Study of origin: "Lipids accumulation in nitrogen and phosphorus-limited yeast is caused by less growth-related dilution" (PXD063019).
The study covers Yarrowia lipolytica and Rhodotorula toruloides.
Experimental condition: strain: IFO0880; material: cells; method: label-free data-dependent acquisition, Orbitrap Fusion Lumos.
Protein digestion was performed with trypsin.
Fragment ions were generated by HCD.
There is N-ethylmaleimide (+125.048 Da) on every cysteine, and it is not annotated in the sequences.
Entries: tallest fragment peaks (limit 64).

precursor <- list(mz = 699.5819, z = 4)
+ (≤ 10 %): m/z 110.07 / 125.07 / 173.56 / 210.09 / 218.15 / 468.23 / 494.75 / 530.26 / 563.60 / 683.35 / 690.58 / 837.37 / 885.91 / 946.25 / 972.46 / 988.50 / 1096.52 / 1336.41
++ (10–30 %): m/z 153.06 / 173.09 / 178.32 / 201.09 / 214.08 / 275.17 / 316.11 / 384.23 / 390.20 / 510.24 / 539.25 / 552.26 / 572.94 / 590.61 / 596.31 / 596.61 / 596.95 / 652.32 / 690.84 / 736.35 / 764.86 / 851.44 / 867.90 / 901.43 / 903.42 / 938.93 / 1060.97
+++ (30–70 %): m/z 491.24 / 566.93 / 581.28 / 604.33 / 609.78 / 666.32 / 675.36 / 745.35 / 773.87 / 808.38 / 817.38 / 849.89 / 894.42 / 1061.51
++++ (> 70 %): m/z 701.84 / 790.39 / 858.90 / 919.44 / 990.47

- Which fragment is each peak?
  790.39 y8, 701.84 b13²⁺, 990.47 y10, 858.90 b17-H2O²⁺, 919.44 y9, 808.38 b16-H2O²⁺, 491.24 y5, 666.32 b12²⁺, 609.78 b11²⁺, 773.87 b15²⁺, 604.33 y6, 675.36 y7, 1061.51 y11, 745.35 b14²⁺, 894.42 b18-H2O²⁺, 817.38 b16²⁺, 764.86 b15-H2O²⁺, 903.42 b18²⁺, 275.17 y3, 736.35 b14-H2O²⁺, 867.90 b17²⁺, 596.31 b5, 390.20 y4, 851.44 b8, 938.93 b19²⁺, 201.09 AE internal, 316.11 AED internal, 901.43 y9-H2O, 1060.97 b21²⁺, 384.23 b3, 552.26 b10²⁺, 173.09 TA internal, 988.50 b9, 972.46 y10-H2O, 468.23 b13³⁺, 683.35 b6, 494.75 b9²⁺, 218.15 y2, 110.07 H immonium

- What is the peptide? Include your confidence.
  RVQPDSPAHDDIASGSTAAEDALTDGAK
How sure: very strong

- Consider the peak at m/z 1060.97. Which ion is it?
  The signal at m/z 1060.97 corresponds to b21²⁺, namely the first 21 residues (RVQPDSPAHDDIASGSTAAED), charge 2+.

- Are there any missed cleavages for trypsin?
  Cleavage was missed after R1, for a total of 1.